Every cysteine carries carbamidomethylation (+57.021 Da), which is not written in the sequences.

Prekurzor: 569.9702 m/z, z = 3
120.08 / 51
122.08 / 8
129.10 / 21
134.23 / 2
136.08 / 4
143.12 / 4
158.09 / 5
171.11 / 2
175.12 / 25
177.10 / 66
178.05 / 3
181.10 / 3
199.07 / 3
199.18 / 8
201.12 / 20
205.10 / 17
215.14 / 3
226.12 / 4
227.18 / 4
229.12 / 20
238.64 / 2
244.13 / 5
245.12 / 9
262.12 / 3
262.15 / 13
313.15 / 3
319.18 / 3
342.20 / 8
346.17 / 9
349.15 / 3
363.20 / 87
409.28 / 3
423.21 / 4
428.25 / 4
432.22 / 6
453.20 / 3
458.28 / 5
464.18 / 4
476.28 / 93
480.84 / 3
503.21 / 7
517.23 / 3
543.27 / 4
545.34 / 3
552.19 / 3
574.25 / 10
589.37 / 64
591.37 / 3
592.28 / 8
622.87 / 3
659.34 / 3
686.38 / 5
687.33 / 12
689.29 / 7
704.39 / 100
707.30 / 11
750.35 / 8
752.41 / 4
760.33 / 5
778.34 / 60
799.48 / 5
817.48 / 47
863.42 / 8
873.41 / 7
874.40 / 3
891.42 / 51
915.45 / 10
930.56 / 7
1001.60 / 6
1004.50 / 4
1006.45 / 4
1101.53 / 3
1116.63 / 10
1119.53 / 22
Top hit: GFGSDKDAILDLITSR (prob. 99%)
Mods: none
Molecular formula: C74H122N20O26
Monoisotopic mass: 1706.8839 Da
Precursor error: +2.8 ppm
Explained intensity: 87%
Residues whose order the peaks leave open: G1-F2
Ions assigned: 120.08: imm F | 158.09: y1-NH3 | 175.12: y1 | 177.10: a2 | 199.18: internal IL-CO | 201.12: internal LD-CO | 205.10: b2 | 215.14: internal IT | 227.18: internal IL | 229.12: internal LD | 238.64: y4^2+ | 244.13: internal DK | 245.12: y2-NH3 | 262.12: b3 | 262.15: y2 | 342.20: internal ILD | 346.17: y3-NH3 | 349.15: b4 | 363.20: y3 | 428.25: internal KDAI | 458.28: y4-H2O | 464.18: b5 | 476.28: y4 | 589.37: y5 | 592.28: b6 | 622.87: y11^2+ | 686.38: y6-H2O | 689.29: b7-H2O | 704.39: y6 | 707.30: b7 | 750.35: a8 | 752.41: y14^2+ | 760.33: b8-H2O | 778.34: b8 | 799.48: y7-H2O | 817.48: y7 | 863.42: a9 | 873.41: b9-H2O | 874.40: b9-NH3 | 891.42: b9 | 930.56: y8 | 1001.60: y9 | 1004.50: b10 | 1101.53: b11-H2O | 1116.63: y10 | 1119.53: b11

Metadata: Experimental condition: extract: ammonium bicarbonate protein extract, tryptic digest. The protease here was trypsin. Fragmentation: HCD; instrument: Q Exactive.